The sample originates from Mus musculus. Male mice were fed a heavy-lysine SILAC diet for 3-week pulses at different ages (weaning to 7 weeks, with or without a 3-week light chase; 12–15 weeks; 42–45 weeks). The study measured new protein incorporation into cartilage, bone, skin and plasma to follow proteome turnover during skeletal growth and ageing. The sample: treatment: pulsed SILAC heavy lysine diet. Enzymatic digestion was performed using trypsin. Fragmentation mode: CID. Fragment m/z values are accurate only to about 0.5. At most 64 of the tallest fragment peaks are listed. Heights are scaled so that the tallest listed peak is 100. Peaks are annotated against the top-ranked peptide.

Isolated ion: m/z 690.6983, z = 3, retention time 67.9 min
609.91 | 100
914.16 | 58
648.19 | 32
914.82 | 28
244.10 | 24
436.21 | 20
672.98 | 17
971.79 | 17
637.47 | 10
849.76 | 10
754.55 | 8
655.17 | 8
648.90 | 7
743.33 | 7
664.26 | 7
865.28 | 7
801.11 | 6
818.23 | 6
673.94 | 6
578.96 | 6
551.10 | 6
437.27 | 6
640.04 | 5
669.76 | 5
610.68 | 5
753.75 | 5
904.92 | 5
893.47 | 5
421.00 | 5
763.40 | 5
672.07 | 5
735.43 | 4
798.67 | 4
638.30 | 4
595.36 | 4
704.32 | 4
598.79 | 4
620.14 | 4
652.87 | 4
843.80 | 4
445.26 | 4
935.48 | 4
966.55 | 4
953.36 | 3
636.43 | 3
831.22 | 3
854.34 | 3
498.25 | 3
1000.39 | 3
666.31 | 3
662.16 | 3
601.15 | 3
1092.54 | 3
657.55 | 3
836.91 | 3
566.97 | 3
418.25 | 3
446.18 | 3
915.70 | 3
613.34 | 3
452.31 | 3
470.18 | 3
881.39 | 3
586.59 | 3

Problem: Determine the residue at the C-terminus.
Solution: Residue: lysine (K).

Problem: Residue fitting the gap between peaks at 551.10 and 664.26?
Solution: A residue mass of 113.08, that of leucine or isoleucine (L/I), matches the observed gap of 113.16.

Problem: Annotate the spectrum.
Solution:
609.91 → y17^3+
914.16 → y17^2+
648.19 → y18^3+
244.10 → b3
436.21 → y4
971.79 → y18^2+
637.47 → y12^2+
664.26 → y6
801.11 → y15^2+
551.10 → y5
437.27 → y4 iso1
763.40 → y7
470.18 → b5

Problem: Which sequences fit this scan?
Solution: GADPEDVITGAFK[Label:13C(6)]VLDPEGK[Label:13C(6)] (prob. 99%)